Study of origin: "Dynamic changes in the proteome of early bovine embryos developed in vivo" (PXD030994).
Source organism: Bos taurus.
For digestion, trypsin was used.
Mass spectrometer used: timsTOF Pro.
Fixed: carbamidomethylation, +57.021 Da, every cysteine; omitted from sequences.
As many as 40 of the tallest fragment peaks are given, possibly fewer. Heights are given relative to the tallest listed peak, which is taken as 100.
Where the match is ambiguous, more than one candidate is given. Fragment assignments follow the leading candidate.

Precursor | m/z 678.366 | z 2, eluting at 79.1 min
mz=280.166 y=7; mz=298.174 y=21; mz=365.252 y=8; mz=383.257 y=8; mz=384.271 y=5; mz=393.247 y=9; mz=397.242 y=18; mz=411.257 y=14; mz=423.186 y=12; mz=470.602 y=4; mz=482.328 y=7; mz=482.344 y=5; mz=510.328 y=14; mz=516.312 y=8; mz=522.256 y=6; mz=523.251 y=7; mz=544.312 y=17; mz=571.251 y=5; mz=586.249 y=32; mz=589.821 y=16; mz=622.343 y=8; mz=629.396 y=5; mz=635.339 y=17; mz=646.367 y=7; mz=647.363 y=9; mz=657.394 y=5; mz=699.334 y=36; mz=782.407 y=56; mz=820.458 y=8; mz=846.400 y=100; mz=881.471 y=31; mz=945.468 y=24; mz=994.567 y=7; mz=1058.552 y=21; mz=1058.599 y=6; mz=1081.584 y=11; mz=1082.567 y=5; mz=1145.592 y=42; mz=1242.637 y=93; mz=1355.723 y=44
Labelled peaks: 423.186: y3 | 586.249: y4 | 699.334: y5 | 846.400: y6 | 945.468: y7 | 1058.552: y8 | 1145.592: y9 | 1242.637: y10 | 298.174: b3 | 411.257: b4 | 510.328: b5 | 657.394: b6 | 522.256: y4-CH4SO | 635.339: y5-CH4SO | 782.407: y6-CH4SO | 881.471: y7-CH4SO | 1081.584: y9-CH4SO | 280.166: b3-H2O | 393.247: b4-H2O | 482.328: a5 | 629.396: a6 | 646.367: precursor-CH4SO++ | 1355.723: precursor | 397.242: internal PSLV | 544.312: internal PSLVF | 571.251: internal FLYM(ox)
Candidate peptides:
1) LPSLVFLYM(ox)EK [99%]
Mods: oxidation on M9
Chemical formula: C65H102N12O17S
Monoisotopic mass: 1354.7207 Da
Backbone bonds with an ion: 8 of 10
Protein match: Proline and arginine rich end leucine rich repeat protein (PRELP, A6QQQ3)
Position in protein: 148-158
Protein's organism: Bos taurus
Precursor neutral mass: 1354.717 Da
Order not fixed by the main ion series: M9-K11